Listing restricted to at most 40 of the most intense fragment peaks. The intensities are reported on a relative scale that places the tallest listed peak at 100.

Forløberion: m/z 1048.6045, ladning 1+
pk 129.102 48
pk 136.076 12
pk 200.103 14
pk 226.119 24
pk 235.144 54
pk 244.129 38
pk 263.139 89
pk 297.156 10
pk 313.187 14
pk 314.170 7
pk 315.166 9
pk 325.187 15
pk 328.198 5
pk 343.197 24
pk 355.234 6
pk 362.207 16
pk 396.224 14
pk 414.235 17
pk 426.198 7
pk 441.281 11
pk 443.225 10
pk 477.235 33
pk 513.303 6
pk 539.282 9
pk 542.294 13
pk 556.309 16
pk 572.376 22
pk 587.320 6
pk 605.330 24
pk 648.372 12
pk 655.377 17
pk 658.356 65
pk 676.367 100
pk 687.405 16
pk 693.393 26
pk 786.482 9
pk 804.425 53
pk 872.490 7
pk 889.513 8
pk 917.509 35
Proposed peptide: YVVDKAQLL (almost certain, 99%)
Molecular formula: C49H81N11O14
Monoisotopic mass: 1047.5964 Da
Cleavages seen: 7 of 8
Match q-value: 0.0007
Protein: Sulfotransferase 2A1 (SULT2A1, Q06520)
Organism: Homo sapiens
Stretches of unproven order: Y1-V2
Annotation:
572.376 → y5
687.405 → y6
263.139 → b2
362.207 → b3
477.235 → b4
605.330 → b5
676.367 → b6
804.425 → b7
917.509 → b8
355.234 → y3-H2O
587.320 → b5-H2O
658.356 → b6-H2O
235.144 → a2
648.372 → a6
889.513 → a8
200.103 → internal-AQ
244.129 → internal-DK
313.187 → internal-AQL
314.170 → internal-VVD
315.166 → internal-DKA
328.198 → internal-KAQ
343.197 → internal-VDK
414.235 → internal-VDKA
441.281 → internal-KAQL
443.225 → internal-DKAQ
136.076 → immonium Y

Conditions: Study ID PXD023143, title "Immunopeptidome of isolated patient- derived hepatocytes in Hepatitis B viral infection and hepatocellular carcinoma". The specimen is from Homo sapiens. Sample conditions: extract: HLA-I bound peptides (immunoprecipitation). Measurement was carried out with no protease digestion. Peptides were fragmented with HCD and the spectra were recorded on Orbitrap Fusion Lumos.